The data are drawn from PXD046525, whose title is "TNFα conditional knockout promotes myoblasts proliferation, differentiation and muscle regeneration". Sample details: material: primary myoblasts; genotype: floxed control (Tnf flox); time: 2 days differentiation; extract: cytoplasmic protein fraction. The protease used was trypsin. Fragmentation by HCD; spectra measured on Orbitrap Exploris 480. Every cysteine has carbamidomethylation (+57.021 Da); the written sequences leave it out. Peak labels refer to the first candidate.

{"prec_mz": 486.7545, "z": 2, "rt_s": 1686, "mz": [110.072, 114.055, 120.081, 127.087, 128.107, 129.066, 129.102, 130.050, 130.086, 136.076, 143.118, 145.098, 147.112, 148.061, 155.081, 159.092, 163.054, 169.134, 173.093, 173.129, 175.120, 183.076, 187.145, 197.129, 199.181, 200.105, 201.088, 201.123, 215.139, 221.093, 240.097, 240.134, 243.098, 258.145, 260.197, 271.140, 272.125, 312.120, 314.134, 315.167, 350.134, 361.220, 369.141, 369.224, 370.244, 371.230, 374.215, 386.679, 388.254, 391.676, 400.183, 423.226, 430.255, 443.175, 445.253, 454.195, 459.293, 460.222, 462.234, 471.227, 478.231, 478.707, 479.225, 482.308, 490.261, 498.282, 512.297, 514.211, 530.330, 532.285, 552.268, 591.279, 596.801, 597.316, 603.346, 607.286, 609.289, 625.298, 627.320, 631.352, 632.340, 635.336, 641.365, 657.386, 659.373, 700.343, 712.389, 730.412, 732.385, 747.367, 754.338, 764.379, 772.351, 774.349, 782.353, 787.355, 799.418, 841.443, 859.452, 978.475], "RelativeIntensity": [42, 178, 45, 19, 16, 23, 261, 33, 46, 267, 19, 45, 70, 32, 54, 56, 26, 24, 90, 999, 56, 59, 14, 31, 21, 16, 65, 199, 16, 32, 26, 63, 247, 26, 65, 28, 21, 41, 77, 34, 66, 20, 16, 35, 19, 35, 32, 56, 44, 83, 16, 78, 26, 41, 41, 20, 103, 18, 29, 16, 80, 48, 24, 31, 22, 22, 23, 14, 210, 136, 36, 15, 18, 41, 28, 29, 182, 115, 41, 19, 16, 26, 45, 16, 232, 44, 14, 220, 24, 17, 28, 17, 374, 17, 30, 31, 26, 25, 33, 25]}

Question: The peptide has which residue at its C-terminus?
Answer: The residue is lysine (K).

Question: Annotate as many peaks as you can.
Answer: 147.112 [y(1)], 260.197 [y(2)], 388.254 [y(3)], 459.293 [y(4)], 530.330 [y(5)], 659.373 [y(6)], 730.412 [y(7)], 859.452 [y(8)], 114.055 [b(1)], 243.098 [b(2)], 314.134 [b(3)], 443.175 [b(4)], 514.211 [b(5)], 129.102 [y(1)-H2O], 130.086 [y(1)-NH3], 370.244 [y(3)-H2O], 371.230 [y(3)-NH3], 641.365 [y(6)-H2O], 841.443 [y(8)-H2O], 271.140 [internal AAQ], 272.125 [internal AEA], 400.183 [internal EAAQ]

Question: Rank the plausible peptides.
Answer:
1. [Acetyl]-AEAEAAQLK, 99%

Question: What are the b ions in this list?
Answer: b1, b2, b3, b4 and b5.

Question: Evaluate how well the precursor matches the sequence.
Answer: Theoretical m/z 486.7535; mass error +2.1 ppm.